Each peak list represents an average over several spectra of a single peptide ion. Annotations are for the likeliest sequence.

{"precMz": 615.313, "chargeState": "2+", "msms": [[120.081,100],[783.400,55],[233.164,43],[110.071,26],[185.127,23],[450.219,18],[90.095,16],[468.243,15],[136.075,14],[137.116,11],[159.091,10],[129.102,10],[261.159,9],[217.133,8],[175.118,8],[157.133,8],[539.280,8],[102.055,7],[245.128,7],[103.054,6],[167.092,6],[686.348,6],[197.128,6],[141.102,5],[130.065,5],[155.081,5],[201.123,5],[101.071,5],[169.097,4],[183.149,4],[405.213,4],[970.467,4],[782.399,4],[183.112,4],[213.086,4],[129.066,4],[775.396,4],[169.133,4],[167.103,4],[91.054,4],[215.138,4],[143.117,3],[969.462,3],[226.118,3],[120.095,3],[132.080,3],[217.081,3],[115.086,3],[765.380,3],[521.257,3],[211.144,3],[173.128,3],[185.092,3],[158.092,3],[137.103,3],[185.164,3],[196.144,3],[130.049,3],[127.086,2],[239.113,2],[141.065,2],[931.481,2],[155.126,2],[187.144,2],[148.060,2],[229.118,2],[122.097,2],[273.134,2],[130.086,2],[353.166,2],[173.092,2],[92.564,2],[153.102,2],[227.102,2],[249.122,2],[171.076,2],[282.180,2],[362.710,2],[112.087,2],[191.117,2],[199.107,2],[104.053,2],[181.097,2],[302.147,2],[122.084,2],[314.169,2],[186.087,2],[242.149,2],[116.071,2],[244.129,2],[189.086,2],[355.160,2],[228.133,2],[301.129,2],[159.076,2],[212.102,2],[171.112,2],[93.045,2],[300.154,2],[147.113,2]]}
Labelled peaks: 185.127 -> y1, 314.169 -> y2, 468.243 -> y4, 539.280 -> y5, 686.348 -> y6, 783.400 -> y7, 969.462 -> y9, 261.159 -> b2, 233.164 -> a2, 127.086 -> internal PG-CO, 141.102 -> internal AP-CO, 155.081 -> internal PG, 169.097 -> internal AP, 185.092 -> internal DP-CO, 213.086 -> internal DP, 217.133 -> internal PF-CO, 226.118 -> internal APG, 245.128 -> internal PF, 300.154 -> internal IAD, 355.160 -> internal APGE, 102.055 -> E immonium, 120.081 -> F immonium, 970.467 -> y9+i
Sequence: FIADPFAPGER(+10.01)
Conf.: very strong, 99%
Alternatives: -
Chemical formula: C51[13C]6H82N10[15N]4O16
Monoisotopic mass: 1228.6116 Da
Explained intensity: 51%
Cleavages seen: 7 of 10
Source protein: Enterobactin synthase component F (entF, P11454)
Protein's organism: Escherichia coli
Order not fixed by the main ion series: F1-I2, A3-D4, P8-G9

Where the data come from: Species: Escherichia coli. Fragmentation type: HCD.